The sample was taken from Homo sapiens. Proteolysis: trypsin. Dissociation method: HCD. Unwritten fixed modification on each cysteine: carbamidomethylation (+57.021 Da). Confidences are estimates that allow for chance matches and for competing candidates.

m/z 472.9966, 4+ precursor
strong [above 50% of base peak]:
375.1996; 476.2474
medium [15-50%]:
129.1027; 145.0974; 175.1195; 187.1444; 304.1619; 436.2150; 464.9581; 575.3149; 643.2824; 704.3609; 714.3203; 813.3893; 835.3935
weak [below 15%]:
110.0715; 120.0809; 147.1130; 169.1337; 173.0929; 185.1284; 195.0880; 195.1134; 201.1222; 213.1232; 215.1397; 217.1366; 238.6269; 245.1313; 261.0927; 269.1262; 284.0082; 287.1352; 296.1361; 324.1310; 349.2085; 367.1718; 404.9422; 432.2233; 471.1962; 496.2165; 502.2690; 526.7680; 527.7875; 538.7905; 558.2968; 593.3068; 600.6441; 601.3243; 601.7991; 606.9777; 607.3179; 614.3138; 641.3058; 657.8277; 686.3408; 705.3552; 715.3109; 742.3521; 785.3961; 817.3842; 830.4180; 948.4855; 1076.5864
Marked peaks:
| m/z | ion |
|---|---|
| 175.1195 | y1 +R |
| 304.1619 | y2 +E |
| 375.1996 | y3 +A |
| 476.2474 | y4 +T |
| 238.6269 | y4++ |
| 575.3149 | y5 +V |
| 704.3609 | y6 +E |
| 835.3935 | y7 +M |
| 948.4855 | y8 +I |
| 1076.5864 | y9 +K |
| 538.7905 | y9++ |
| 830.4180 | y14++ |
| 173.0929 | b2 +AT |
| 367.1718 | b4 +GH |
| 496.2165 | b5 +E |
| 643.2824 | b6 +F |
| 714.3203 | b7 +A |
| 813.3893 | b8 +V |
| 527.7875 | b10++ +KI |
| 593.3068 | b11++ +M |
| 657.8277 | b12++ +E |
| 287.1352 | y2-NH3 |
| 558.2968 | y5-NH3 |
| 686.3408 | y6-H2O |
| 817.3842 | y7-H2O |
| 145.0974 | a2 |
| 785.3961 | a8 |
| 195.0880 | internal GH |
| 201.1222 | internal VT |
| 217.1366 | internal IM-CO |
| 245.1313 | internal IM |
| 261.0927 | internal ME |
| 296.1361 | internal TGH |
| 324.1310 | internal GHE |
| 471.1962 | internal GHEF |
| 502.2690 | internal KIME |
| 110.0715 | H immonium |
| 120.0809 | F immonium |
Rank 1: ATGHEFAVKIMEVTAER
Estimated confidence: almost certain
Mods: none
Theoretical neutral mass: 1887.9513 Da
Precursor error: +3.2 ppm
Intensity explained: 73%
Cleavages seen: 15 of 16
From protein: Phosphorylase b kinase gamma catalytic chain, liver/testis isoform (PHKG2, P15735)
Residues: 45-61
Neutral mass: 1887.957 Da
Residues whose order the peaks leave open: A1-T2